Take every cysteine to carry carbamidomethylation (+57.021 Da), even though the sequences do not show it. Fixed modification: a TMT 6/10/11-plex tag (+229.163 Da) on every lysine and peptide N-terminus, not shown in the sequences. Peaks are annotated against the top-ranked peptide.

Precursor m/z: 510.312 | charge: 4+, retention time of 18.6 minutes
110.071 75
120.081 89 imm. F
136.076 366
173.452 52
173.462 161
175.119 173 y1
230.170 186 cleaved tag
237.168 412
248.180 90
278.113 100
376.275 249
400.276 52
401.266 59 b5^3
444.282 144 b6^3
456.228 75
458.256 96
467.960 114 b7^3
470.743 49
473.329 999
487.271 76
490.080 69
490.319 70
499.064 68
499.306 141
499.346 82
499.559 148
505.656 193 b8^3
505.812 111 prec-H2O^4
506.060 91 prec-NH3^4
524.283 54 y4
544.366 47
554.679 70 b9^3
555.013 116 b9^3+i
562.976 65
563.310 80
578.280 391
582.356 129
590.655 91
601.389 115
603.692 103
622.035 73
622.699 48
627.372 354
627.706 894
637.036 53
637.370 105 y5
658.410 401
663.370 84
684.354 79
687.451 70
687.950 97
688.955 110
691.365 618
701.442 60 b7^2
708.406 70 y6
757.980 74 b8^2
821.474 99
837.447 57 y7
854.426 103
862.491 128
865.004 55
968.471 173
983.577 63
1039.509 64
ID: AKKGEEALFTTR
Certainty: 99%
PTMs: only the fixed ones | Chemical formula: C83[13C]12H159N20[15N]3O25 | Calculated monoisotopic mass: 2037.2191 Da | Bonds covered: 6 of 11 | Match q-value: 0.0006 | From protein: Translocation protein SEC62 (SEC62, Q99442) | Residues: 64-75

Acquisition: Source species: Homo sapiens. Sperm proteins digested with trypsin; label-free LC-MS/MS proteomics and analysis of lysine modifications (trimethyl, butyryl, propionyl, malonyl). The sample: material: sperm from semen; clinical group: normal. The sample was digested using trypsin. Mass spectrometer Orbitrap Fusion, fragmentation HCD.